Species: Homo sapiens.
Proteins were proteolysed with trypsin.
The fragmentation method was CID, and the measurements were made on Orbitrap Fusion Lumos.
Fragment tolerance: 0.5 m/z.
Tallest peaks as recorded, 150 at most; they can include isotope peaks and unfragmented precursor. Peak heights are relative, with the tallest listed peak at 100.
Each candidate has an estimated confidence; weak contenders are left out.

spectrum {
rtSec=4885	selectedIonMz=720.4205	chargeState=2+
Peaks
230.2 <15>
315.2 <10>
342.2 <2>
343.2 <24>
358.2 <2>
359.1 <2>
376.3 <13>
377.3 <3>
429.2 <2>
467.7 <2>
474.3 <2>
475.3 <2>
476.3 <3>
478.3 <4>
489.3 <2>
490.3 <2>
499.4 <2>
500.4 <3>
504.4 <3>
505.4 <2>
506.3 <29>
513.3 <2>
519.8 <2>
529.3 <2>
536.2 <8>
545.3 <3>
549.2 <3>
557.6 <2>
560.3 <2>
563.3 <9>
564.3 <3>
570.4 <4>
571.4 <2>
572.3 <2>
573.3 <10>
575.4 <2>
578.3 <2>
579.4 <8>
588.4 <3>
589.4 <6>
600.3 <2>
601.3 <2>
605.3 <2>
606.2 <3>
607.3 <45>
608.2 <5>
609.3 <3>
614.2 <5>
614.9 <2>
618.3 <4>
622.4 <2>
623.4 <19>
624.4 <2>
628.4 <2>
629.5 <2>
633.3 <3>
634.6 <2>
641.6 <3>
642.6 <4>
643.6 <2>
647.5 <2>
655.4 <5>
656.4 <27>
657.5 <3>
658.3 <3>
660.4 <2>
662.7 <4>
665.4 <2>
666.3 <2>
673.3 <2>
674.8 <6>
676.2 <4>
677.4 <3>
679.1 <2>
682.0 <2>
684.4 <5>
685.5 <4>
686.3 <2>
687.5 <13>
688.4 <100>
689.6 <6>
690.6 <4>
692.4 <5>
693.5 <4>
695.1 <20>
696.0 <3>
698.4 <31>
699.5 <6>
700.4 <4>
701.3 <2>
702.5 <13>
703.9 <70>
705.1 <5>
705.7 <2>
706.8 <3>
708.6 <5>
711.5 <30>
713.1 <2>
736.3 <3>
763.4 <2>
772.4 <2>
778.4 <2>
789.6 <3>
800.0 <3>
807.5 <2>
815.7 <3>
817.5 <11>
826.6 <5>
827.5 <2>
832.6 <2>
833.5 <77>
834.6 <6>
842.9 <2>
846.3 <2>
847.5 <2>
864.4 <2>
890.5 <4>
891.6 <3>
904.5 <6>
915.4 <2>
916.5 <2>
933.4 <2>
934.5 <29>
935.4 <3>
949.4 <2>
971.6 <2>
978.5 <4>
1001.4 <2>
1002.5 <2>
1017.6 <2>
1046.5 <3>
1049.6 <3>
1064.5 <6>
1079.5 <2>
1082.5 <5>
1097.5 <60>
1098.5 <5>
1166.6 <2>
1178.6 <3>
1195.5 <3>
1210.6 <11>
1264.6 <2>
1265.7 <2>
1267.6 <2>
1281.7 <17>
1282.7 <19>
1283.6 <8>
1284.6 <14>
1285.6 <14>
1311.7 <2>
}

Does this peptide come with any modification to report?
Affirmative: a TMT 6/10/11-plex tag on the N-terminus, carbamidomethylation on C7 and a TMT 6/10/11-plex tag on K8.

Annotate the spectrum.
315.2 a1, 343.2 b1, 376.3 y1, 377.3 y1+i, 478.3 a2, 506.3 b2, 536.2 y2, 579.4 a3, 589.4 b3-18, 607.3 b3, 608.2 b3+i, 623.4 y3, 624.4 y3+i, 711.5 p-18^2, 817.5 b5, 833.5 y5, 834.6 y5+i, 904.5 b6, 916.5 y6-18, 934.5 y6, 935.4 y6+i, 1046.5 b7-18, 1064.5 b7, 1097.5 y7, 1098.5 y7+i

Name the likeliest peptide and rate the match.
1) [TMT6plex]-IYTPISC[Carbamidomethyl]K[TMT6plex]	99%

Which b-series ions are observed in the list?
b1, b2, b3, b5, b6 and b7.

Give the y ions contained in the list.
y1, y2, y3, y5, y6 and y7.

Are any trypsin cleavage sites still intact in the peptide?
It has none.